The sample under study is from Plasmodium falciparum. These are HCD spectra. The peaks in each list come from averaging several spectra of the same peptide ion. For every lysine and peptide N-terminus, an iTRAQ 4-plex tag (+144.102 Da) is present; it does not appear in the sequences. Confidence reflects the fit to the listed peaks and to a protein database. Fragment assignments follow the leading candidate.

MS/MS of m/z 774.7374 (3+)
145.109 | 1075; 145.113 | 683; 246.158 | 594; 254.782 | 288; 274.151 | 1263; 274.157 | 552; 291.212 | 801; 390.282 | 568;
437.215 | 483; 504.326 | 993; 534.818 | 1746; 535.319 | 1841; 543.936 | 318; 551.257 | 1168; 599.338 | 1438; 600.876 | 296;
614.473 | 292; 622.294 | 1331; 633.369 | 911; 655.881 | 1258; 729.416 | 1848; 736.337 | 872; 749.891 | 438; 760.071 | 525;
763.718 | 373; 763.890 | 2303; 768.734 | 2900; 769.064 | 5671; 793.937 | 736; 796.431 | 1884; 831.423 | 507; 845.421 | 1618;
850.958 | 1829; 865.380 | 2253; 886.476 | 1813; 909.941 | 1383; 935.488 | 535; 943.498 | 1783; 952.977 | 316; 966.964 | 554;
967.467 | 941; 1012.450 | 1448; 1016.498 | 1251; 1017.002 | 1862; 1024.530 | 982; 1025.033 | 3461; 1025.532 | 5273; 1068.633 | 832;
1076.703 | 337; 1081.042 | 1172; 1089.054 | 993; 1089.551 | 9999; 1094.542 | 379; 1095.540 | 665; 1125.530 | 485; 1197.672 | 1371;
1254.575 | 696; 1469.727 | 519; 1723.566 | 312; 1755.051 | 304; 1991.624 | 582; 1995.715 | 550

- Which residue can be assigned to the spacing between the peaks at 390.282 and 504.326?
  The gap comes to 114.044. The residue that fits is asparagine (N), residue mass 114.043.

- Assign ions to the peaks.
  - 769.064: prec-NH3+++
- 1025.532: y14++ 13C
- 1025.033: y14++
- 768.734: prec-H2O+++
- 763.890: b10++
- 865.380: b6
- 796.431: y5
- 1017.002: b14++ 13C
- 729.416: y9++
- 535.319: y6++ 13C
- 850.958: y11++
- 886.476: y12++
- 943.498: y13++
- 534.818: y6++
- 845.421: b11++
- 1012.450: b7
- 599.338: y7++
- 909.941: b12++
- 1197.672: y7
- 622.294: b4
- 274.151: b1
- 655.881: y8++
- 1016.498: b14++
- 551.257: b3
- 145.109: whole tag
- 504.326: y3
- 967.467: b13++ 13C
- 633.369: y4
- 736.337: b5
- 1068.633: y6
- 291.212: y1
- 793.937: y10++
- 1254.575: b9
- 246.158: a1
- 390.282: y2
- 966.964: b13++
- 1125.530: b8
- 437.215: b2

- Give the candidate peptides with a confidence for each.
  EYNANEFIEKYENVK, very high

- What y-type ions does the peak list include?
  y1, y2, y3, y4, y5, y6, y7, y8, y9, y10, y11, y12, y13 and y14.

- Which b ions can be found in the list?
  b1, b2, b3, b4, b5, b6, b7, b8, b9, b10, b11, b12, b13 and b14.

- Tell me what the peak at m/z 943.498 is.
  For m/z 943.498, the assignment is y13++: the last 13 residues (NANEFIEKYENVK), charge 2+.